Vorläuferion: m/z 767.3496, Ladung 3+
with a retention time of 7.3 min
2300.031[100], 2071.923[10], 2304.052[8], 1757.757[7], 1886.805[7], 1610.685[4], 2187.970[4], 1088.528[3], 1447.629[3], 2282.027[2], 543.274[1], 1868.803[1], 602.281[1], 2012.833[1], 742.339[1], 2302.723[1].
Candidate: (+57.02)-LDKEFYEDDDRAEAEEIR
Certainty: very low
Identified fragments: 543.27 is b4, 602.28 is y10(2+), 1088.53 is y9, 1447.63 is y12, 1610.69 is y13, 1757.76 is y14, 1868.80 is y15-H2O, 1886.81 is y15, 2012.83 is b16, 2300.03 is p

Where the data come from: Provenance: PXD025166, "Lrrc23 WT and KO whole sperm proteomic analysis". The sample originates from Mus musculus. Recorded for this sample: material: sperm; genotype: wild type; extract: urea lysate, trypsin digest. The digesting enzyme was trypsin. MS instrument: timsTOF Pro.